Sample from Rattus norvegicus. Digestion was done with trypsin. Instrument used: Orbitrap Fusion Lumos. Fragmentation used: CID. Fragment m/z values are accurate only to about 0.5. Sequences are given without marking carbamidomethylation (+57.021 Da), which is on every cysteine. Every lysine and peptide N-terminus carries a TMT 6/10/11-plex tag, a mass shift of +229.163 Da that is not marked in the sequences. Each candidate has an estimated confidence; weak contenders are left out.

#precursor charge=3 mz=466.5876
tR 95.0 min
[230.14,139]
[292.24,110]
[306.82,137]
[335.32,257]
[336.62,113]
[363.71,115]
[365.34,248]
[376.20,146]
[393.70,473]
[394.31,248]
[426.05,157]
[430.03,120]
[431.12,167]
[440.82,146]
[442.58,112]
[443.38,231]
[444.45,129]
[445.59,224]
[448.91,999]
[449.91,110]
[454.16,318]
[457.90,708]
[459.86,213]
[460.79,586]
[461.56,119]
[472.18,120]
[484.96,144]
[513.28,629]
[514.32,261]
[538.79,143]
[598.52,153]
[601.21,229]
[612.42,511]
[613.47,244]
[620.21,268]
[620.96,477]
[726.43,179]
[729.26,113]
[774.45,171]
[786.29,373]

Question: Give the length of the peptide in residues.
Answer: 11 residues in total.

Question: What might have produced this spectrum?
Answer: GLLVGGAECHR
Confidence: near certain

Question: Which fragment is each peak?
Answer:
ion	m/z
y3	472.18
y4	601.21
y5^2	336.62
y6	729.26
y6^2	365.34
y7	786.29
y7^2	393.70
y8^2	443.38
b3	513.28
b5^2	335.32
b6	726.43
b6^2	363.71
y3-H2O	454.16
b4 or b10^2	612.42
parent-H2O^3	460.79
b3 isotope	514.32

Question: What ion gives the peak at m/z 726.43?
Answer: The signal at m/z 726.43 is annotated b6: the first 6 residues (GLLVGG), charge 1+.